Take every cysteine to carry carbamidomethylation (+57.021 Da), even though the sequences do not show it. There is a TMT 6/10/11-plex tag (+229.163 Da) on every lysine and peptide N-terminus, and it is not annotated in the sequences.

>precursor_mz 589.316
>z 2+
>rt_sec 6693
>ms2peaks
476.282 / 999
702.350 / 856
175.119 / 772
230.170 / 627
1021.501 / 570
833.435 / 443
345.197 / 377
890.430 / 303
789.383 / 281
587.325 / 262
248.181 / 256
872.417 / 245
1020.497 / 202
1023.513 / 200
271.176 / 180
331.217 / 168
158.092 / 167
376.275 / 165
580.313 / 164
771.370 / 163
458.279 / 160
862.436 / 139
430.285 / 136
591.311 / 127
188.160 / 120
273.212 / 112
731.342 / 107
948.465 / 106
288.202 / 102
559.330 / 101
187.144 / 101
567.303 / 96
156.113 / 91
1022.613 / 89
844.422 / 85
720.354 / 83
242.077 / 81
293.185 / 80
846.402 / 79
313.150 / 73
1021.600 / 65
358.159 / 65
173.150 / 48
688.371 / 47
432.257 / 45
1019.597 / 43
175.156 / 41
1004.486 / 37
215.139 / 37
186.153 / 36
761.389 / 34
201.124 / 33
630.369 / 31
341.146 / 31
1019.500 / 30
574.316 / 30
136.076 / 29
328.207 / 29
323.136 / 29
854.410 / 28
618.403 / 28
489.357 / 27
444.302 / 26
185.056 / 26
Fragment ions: 175.119 (y1), 288.202 (y2), 476.282 (y4), 591.311 (y5), 720.354 (y6), 833.435 (y7), 345.197 (b1), 458.279 (b2), 587.325 (b3), 702.350 (b4), 789.383 (b5), 890.430 (b6), 158.092 (y1-NH3), 271.176 (y2-NH3), 771.370 (b5-H2O), 872.417 (b6-H2O), 430.285 (a2), 559.330 (a3), 761.389 (a5), 862.436 (a6), 580.313 (p-H2O 2+), 187.144 (int. TL-CO), 215.139 (int. TL), 358.159 (int. LED), 230.170 (tag ion)
Best candidate: DLEDSTLR
How sure: 99%
Alternative assignments: none
Modified residues: only the fixed ones | Molecular formula: C46[13C]4H85N12[15N]O19 | Monoisotopic mass: 1176.6189 Da | Explained intensity: 67% | Cleavages seen: 7 of 7 | Measured neutral mass: 1176.617 Da

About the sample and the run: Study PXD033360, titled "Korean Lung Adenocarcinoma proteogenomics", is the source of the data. Sample organism: Homo sapiens. Sample conditions: material: lung tissue; clinical group: never-smoker lung adenocarcinoma without EGFR or ALK alteration; extract: tryptic peptides, high-pH reversed-phase fraction, global proteome; fraction: 8. Digestion protease: trypsin. The peptide ions were fragmented by HCD; the mass spectrometer was Q Exactive.